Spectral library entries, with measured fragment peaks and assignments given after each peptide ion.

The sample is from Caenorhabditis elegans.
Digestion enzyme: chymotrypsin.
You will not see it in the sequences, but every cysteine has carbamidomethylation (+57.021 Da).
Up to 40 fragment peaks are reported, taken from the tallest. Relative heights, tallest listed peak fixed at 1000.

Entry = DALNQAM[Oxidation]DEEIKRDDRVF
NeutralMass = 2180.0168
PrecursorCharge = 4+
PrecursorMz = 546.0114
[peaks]
• 1575.780 — 1000 y13-CH4SO
• 1421.705 — 987 y11
• 1504.742 — 770 y12-CH4SO
• 159.077 — 696 a2
• 1306.678 — 659 y10
• 1639.777 — 574 y13
• 1568.741 — 536 y12
• 187.072 — 438 b2
• 536.284 — 419 y4
• 1177.636 — 390 y9
• 421.257 — 275 y3
• 1686.818 — 251
• 1288.667 — 221 y10-H2O
• 1048.592 — 216 y8
• 1090.593 — 198
• 243.109 — 189 int(NQ)
• 226.083 — 177
• 1846.843 — 167
• 1777.820 — 161
• 1749.826 — 157 y14-H2O
• 1403.694 — 152 y11-H2O
• 228.135 — 149 int(LN)
• 1703.837 — 149 y14-CH4SO
• 1782.844 — 149
• 300.156 — 135 b3
• 1713.823 — 132
• 1685.830 — 125
• 1828.853 — 122
• 1767.833 — 121 y14
• 1817.880 — 119 y15-CH4SO
• 1585.763 — 114
• 1514.723 — 108
• 1357.672 — 105
• 935.509 — 104 y7
• 1649.763 — 99
• 183.113 — 93
• 651.312 — 92 y5
• 1668.807 — 89
• 1800.854 — 88
• 1622.764 — 85 y13-NH3
$$$$
Estimated confidence: 99%

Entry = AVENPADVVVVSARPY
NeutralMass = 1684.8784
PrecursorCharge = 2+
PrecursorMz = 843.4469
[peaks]
• 1272.697 — 1000 y12
• 890.510 — 607 y8
• 791.441 — 505 y7
• 989.579 — 475 y9
• 1104.604 — 417 y10
• 692.373 — 327 y6
• 284.124 — 288 int(PAD)
• 593.305 — 282 y5
• 143.117 — 254 a2
• 171.112 — 240 b2
• 1175.643 — 216 y11
• 1386.737 — 163 y13
• 383.192 — 156 int(PADV)
• 210.025 — 134
• 279.133 — 131 y2
• 482.262 — 119 int(PADVV)
• 244.092 — 100 int(EN)
• 226.082 — 99 int(EN-H2O)
• 1515.785 — 90 y14
• 300.155 — 77 b3
• 355.198 — 76
• 506.272 — 72 y4
• 398.167 — 64 int(NPAD)
• 369.176 — 58
• 414.199 — 55 b4
• 994.561 — 54
• 612.385 — 54
• 169.097 — 53 int(PA)
• 581.330 — 50 int(PADVVV)
• 1109.626 — 49
• 229.154 — 45
• 494.224 — 44 b5-NH3
• 1497.771 — 43 y14-H2O
• 796.379 — 42 b8
• 298.151 — 42
• 680.289 — 40 b7-NH3
• 435.235 — 40 y3
• 371.157 — 37
• 216.098 — 36 int(EN-CO)
• 351.166 — 36
$$$$
Estimated confidence: 99%

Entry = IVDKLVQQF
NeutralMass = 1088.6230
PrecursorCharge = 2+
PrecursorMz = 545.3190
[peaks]
• 229.155 — 1000
• 185.165 — 644 a2
• 862.480 — 464
• 649.368 — 350
• 213.160 — 315 b2
• 925.434 — 237
• 748.437 — 228
• 650.328 — 181
• 456.283 — 170 b4
• 466.206 — 168
• 537.243 — 141
• 166.087 — 135 y1
• 276.135 — 129 y2-H2O
• 817.459 — 124
• 437.216 — 108
• 709.320 — 106
• 536.284 — 106
• 534.341 — 104
• 324.131 — 102
• 854.396 — 100
• 253.094 — 91
• 120.081 — 90 immonium F
• 834.484 — 84
• 244.130 — 84
• 309.145 — 79
• 569.368 — 79 b5
• 877.479 — 76 y7
• 240.098 — 74
• 555.351 — 71
• 807.380 — 71
• 668.436 — 68 b6
• 860.454 — 68 y7-NH3
• 584.342 — 67
• 129.102 — 67
• 763.411 — 67
• 506.346 — 66
• 423.200 — 63
• 567.315 — 63
• 357.214 — 62 int(DKL)
• 551.358 — 59 b5-H2O
$$$$
Estimated confidence: 99%

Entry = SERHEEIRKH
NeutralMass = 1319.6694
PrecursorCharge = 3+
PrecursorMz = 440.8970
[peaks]
• 156.077 — 1000 y1
• 1183.621 — 652
• 1165.611 — 572 b9
• 482.247 — 539
• 286.940 — 396
• 129.102 — 373
• 768.329 — 371 b6
• 373.184 — 343 b3
• 1019.480 — 286
• 553.359 — 275 y4
• 682.402 — 214 y5
• 1054.541 — 193
• 255.625 — 185 b4^2
• 189.087 — 176 a2
• 384.667 — 176 b6^2
• 1037.515 — 173 b8
• 398.288 — 173 int(IRK)
• 231.124 — 168
• 268.177 — 162
• 740.332 — 156 a6
• 639.287 — 154 b5
• 277.183 — 144 y4^2
• 656.373 — 135
• 320.146 — 130 b5^2
• 425.562 — 128
• 397.221 — 124 y6-H2O^2
• 416.299 — 124
• 428.892 — 116
• 217.082 — 115 b2
• 811.446 — 115 y6
• 306.149 — 111
• 793.433 — 111 y6-H2O
• 545.341 — 109
• 474.758 — 102 y7^2
• 304.950 — 95
• 253.166 — 94
• 288.203 — 89
• 517.337 — 89
• 1104.606 — 88 y8
• 527.331 — 86 int(EIRK)
$$$$
Estimated confidence: 99%

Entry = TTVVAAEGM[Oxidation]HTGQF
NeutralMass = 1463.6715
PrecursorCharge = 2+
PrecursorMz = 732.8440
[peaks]
• 284.161 — 1000 b3-H2O
• 185.093 — 583 b2-H2O
• 589.276 — 333 y5
• 203.103 — 321 b2
• 1000.451 — 298 y10-CH4SO
• 302.172 — 287 b3
• 1064.450 — 257 y10
• 929.414 — 202 y9-CH4SO
• 993.413 — 175 y9
• 175.108 — 160 a2
• 793.332 — 148 y7
• 729.333 — 142 y7-CH4SO
• 1099.519 — 141 y11-CH4SO
• 171.150 — 138 int(VV-CO)
• 355.199 — 121
• 199.145 — 117 int(VV)
• 1163.518 — 98 y11
• 858.378 — 94 y8-CH4SO
• 922.375 — 93 y8
• 571.265 — 92 y5-H2O
• 899.371 — 91
• 982.440 — 89
• 401.241 — 89 b4
• 835.373 — 85
• 840.366 — 84
• 714.290 — 83
• 650.292 — 79
• 171.113 — 76 int(VA)
• 130.087 — 75
• 239.115 — 73 int(HT)
• 549.244 — 73
• 828.334 — 72
• 201.124 — 72 int(TV)
• 344.146 — 69
• 443.172 — 67 int(GM[Oxidation]HT)
• 239.140 — 64
• 613.242 — 63
• 270.182 — 60 int(VVA)
• 764.335 — 60
• 628.253 — 58
$$$$
Estimated confidence: 99%